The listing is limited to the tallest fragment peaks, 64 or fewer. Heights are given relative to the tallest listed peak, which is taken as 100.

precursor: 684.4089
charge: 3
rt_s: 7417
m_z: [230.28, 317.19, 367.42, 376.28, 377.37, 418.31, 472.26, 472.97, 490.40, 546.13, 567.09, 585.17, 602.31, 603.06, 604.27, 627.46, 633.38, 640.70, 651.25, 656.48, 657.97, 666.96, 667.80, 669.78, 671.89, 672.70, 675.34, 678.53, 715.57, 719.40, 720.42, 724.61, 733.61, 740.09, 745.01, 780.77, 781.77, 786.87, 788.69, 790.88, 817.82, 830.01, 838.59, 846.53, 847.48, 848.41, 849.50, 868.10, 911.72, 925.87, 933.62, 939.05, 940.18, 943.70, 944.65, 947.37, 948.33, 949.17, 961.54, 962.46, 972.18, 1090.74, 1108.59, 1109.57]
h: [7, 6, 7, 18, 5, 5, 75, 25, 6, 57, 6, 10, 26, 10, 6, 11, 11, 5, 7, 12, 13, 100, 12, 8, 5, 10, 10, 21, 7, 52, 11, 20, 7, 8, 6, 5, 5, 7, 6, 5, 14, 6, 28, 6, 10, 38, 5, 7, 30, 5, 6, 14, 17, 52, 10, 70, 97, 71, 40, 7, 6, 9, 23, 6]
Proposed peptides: {"[+229.1629]-STWDEIFPLK[+229.1629]K[+229.1629]": 0.99}
PTMs: a TMT 6/10/11-plex tag on the N-terminus, a TMT 6/10/11-plex tag on K10 and a TMT 6/10/11-plex tag on K11
Molecular formula: C89[13C]12H158N17[15N]3O24
Intensity explained: 55%
Backbone bonds with an ion: 10 of 10
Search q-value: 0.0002
Source protein: Pre-mRNA cleavage complex 2 protein Pcf11 (PCF11, O94913)
Location: 120-130
Taxon: Homo sapiens
Neutral mass: 2050.205 Da
Residues the ladder does not order: none
Identified fragments: 317.19 = b1, 367.42 = y2++, 376.28 = y1, 377.37 = y1 iso1, 418.31 = b2, 472.26 = b6-H2O++ or y4++, 546.13 = y5++, 602.31 = y6++, 657.97 = y7-H2O++, 666.96 = y7++, 678.53 = p-H2O+++, 719.40 = b4, 720.42 = b4 iso1, 724.61 = y8++, 733.61 = y2, 817.82 = y9++, 838.59 = b10++, 846.53 = y3, 848.41 = b5, 849.50 = b5 iso1, 868.10 = y10++, 943.70 = y4, 944.65 = y4 iso1, 961.54 = b6, 962.46 = b6 iso1, 1090.74 = y5, 1108.59 = b7, 1109.57 = b7 iso1

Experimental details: The analysed material came from Homo sapiens. Digestion was done with trypsin. The peptide ions were fragmented by CID; the mass spectrometer was Orbitrap Fusion Lumos. Low-resolution MS/MS; allow 0.5 m/z on fragment masses.